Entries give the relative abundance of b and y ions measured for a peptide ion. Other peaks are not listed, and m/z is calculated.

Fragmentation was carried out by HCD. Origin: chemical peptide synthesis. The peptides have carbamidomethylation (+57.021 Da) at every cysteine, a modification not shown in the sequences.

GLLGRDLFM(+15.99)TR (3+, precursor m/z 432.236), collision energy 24
171.113 <740> (b2)
175.119 <76> (y1)
212.105 <16> (y3(2+))
276.167 <107> (y2)
284.197 <96> (b3)
285.639 <92> (y4(2+))
423.202 <356> (y3)
477.745 <34> (y7(2+))
506.256 <3618> (y8(2+))
562.798 <10000> (y9(2+))
570.270 <264> (y4)
612.346 <105> (b6)
619.340 <42> (y10(2+))
683.354 <39> (y5)
725.430 <149> (b7)
798.381 <46> (y6)
872.499 <13> (b8)

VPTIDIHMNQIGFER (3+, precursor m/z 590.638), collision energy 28
175.119 <4103> (y1)
197.128 <2295> (b2)
298.176 <463> (b3)
388.719 <495> (b7(2+))
451.230 <461> (y3)
497.742 <563> (y8(2+))
508.251 <4294> (y4)
511.260 <426> (b9(2+))
566.272 <2735> (y9(2+))
621.336 <1929> (y5)
622.814 <4122> (y10(2+))
639.371 <282> (b6)
680.327 <3327> (y11(2+))
736.869 <4738> (y12(2+))
749.394 <1061> (y6)
776.430 <376> (b7)
787.393 <10000> (y13(2+))
835.920 <6184> (y14(2+))
863.437 <1955> (y7)
994.477 <1436> (y8)
1131.536 <825> (y9)

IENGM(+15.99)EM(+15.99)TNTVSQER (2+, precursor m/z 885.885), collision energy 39
175.119 <5640> (y1)
243.134 <2639> (b2)
304.162 <1949> (y2)
357.177 <194> (b3)
414.198 <669> (b4)
432.220 <2100> (y3)
519.252 <10000> (y4)
618.321 <3662> (y5)
719.368 <3423> (y6)
833.411 <4819> (y7)
934.459 <5420> (y8)
1081.494 <665> (y9)
1210.537 <397> (y10)

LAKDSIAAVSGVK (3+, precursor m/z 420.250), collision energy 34
147.113 <4109> (y1)
185.128 <1282> (b2)
245.155 <278> (y5(2+))
246.181 <1171> (y2)
258.145 <513> (b5(2+))
303.203 <2356> (y3)
390.235 <10000> (y4)
416.250 <1164> (y9(2+))
428.250 <910> (b4)
489.303 <5815> (y5)
515.282 <3442> (b5)
560.340 <7847> (y6)
628.366 <2118> (b6)
631.377 <6567> (y7)
699.404 <1100> (b7)
770.441 <738> (b8)
946.520 <594> (y10)

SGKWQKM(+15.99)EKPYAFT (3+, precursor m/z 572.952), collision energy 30
120.066 <10000> (y1)
145.061 <406> (b2)
267.134 <4114> (y2)
273.156 <1479> (b3)
358.198 <238> (b6(2+))
428.216 <103> (y7(2+))
431.716 <261> (b7(2+))
459.235 <2100> (b4)
496.237 <395> (b8(2+))
560.284 <1074> (b9(2+))
565.781 <210> (y9(2+))
587.294 <1652> (b5)
598.287 <374> (y5)
608.811 <284> (b10(2+))
629.810 <99> (y10(2+))
690.342 <1476> (b11(2+))
715.389 <1008> (b6)
722.850 <580> (y11(2+))
725.861 <9614> (b12(2+))
786.898 <167> (y12(2+))
799.395 <5054> (b13(2+))
815.408 <179> (y13(2+))
855.425 <304> (y7)
862.424 <164> (b7)
991.467 <500> (b8)
1002.460 <211> (y8)
1119.562 <385> (b9)
1130.555 <124> (y9)

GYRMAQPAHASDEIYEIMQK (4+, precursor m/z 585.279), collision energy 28
136.075 <4609> (imm. Y)
147.113 <869> (y1)
275.171 <691> (y2)
354.168 <157> (b6(2+))
406.205 <2366> (y6(2+))
406.212 <2366> (y3)
506.743 <545> (b9(2+))
519.296 <2051> (y4)
542.261 <971> (b10(2+))
579.271 <782> (b5)
643.291 <2207> (b12(2+))
648.339 <2947> (y5)
707.329 <898> (b6)
707.812 <10000> (b13(2+))
764.354 <3936> (b14(2+))
811.402 <3369> (y6)
845.886 <551> (b15(2+))
875.419 <311> (b8)
910.407 <798> (b16(2+))

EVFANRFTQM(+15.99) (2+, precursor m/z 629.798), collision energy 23
166.053 <6641> (y1)
229.118 <5293> (b2)
294.112 <3279> (y2)
376.187 <1582> (b3)
395.159 <2477> (y3)
442.208 <536> (y7(2+))
447.224 <605> (b4)
515.742 <8389> (y8(2+))
542.228 <1310> (y4)
547.275 <411> (b9(2+))
561.267 <184> (b5)
565.277 <646> (y9(2+))
698.329 <1705> (y5)
717.368 <1516> (b6)
812.372 <5327> (y6)
864.436 <1903> (b7)
883.409 <5908> (y7)
965.484 <3833> (b8)
1030.477 <10000> (y8)
1093.542 <4900> (b9)

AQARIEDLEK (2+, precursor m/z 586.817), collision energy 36
147.113 <4744> (y1)
200.103 <757> (b2)
276.155 <1011> (y2)
389.239 <967> (y3)
392.701 <209> (b7(2+))
427.241 <625> (b4)
504.266 <147> (y4)
551.299 <147> (y9(2+))
669.368 <981> (b6)
784.395 <10000> (b7)
897.479 <2524> (b8)
973.531 <240> (y8)
1026.521 <2050> (b9)

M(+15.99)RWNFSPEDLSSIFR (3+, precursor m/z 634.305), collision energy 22
175.119 <170> (y1)
302.637 <194> (b4(2+))
304.144 <98> (b2)
322.187 <424> (y2)
361.713 <110> (y6(2+))
376.171 <1677> (b5(2+))
419.227 <59> (y7(2+))
419.687 <2820> (b6(2+))
435.271 <338> (y3)
468.213 <226> (b7(2+))
490.223 <85> (b3)
522.303 <1389> (y4)
532.275 <10000> (y9(2+))
575.791 <1281> (y10(2+))
590.248 <1776> (b9(2+))
604.266 <1114> (b4)
609.336 <3525> (y5)
646.790 <782> (b10(2+))
649.325 <51> (y11(2+))
690.306 <515> (b11(2+))
722.420 <738> (y6)
733.822 <39> (b12(2+))
751.334 <2030> (b5)
790.364 <57> (b13(2+))
837.446 <1913> (y7)
838.366 <4556> (b6)
966.489 <603> (y8)
1063.542 <4204> (y9)
1150.574 <324> (y10)
1179.489 <421> (b9)

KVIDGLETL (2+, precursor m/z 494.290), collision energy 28
132.102 <6919> (y1)
228.171 <536> (b2)
233.150 <10000> (y2)
313.697 <136> (b6(2+))
341.255 <1677> (b3)
362.192 <458> (y3)
378.219 <341> (b7(2+))
428.742 <1074> (b8(2+))
456.282 <1765> (b4)
513.303 <1588> (b5)
532.298 <49> (y5)
626.387 <4956> (b6)
647.325 <134> (y6)
755.430 <9941> (b7)
760.409 <87> (y7)
856.477 <4880> (b8)